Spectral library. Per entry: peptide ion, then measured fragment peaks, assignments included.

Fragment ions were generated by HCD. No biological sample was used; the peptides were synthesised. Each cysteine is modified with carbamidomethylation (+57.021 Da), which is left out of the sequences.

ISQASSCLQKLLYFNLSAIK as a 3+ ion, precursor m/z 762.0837
101.071 11 imm. Q
120.081 6 imm. F
129.066 3
129.102 17 y(1)-18
136.076 7 imm. Y
147.112 8 y(1)
147.414 3
147.425 3
173.128 14 a(2)
200.103 3 internal QA
201.123 23 b(2)
216.097 7 internal SQ
227.175 3 internal LL
243.116 6
287.135 5 internal SQA
311.171 15 b(3)-18
329.181 9 b(3)
331.233 7 y(3)
382.209 3 b(4)-18
400.218 14 b(4)
418.267 9 y(4)
443.707 3
469.240 4 b(5)-18
478.264 7 y(8)(2+)
508.765 3
531.349 4 y(5)
538.283 3
543.272 3 b(10)-18(2+)
552.278 20 b(10)(2+)
594.824 13
599.817 7 b(11)-18(2+)
608.819 26 b(11)(2+)
640.367 2
645.393 13 y(6)
651.361 3
655.398 7 y(11)(2+)
656.354 3 b(12)-18(2+)
665.360 8 b(12)(2+)
689.374 36
690.351 3
695.375 14 y(18)(3+)
695.712 19 y(18)(3+) M+1
710.917 3 y(12)-17(2+)
713.045 3
718.718 4
719.427 3 y(12)(2+)
724.724 5
733.388 4
746.898 3 b(13)(2+)
747.394 5 b(13)(2+) M+1
748.070 3
748.362 3
750.407 10
756.085 13 prec-18(3+)
756.416 19 prec-18(3+) M+1
757.395 3
775.972 3 y(13)(2+)
776.473 4 y(13)(2+) M+1
792.461 39 y(7)
817.426 3
820.916 3
825.422 3
847.393 3 b(8)
855.984 10 y(14)(2+)
862.370 3
877.945 3
888.464 3
899.499 22 y(15)(2+)
933.993 6 b(16)(2+)
940.437 3
943.015 67 y(16)(2+)
946.484 6
955.524 77 y(8)
957.434 3
969.514 4
970.023 6 y(17)-17(2+)
975.455 11 b(9)
978.415 3
978.533 100 y(17)(2+)
996.014 4
999.497 5
1004.516 2 b(18)-17(2+)
1013.016 3
1033.562 3 y(18)-18(2+)
1034.053 22 y(18)-17(2+)
1042.564 46 y(18)(2+)
1060.062 2
1068.611 29 y(9)
1077.069 10 y(19)-18(2+)
1077.570 18 y(19)-17(2+)
1082.569 3
1086.078 83 y(19)(2+)
1091.075 5
1103.554 7 b(10)
1112.579 2
1164.594 2
1181.688 9 y(10)
1216.633 8 b(11)
1309.797 3 y(11)
1329.719 4 b(12)
Estimated confidence: firm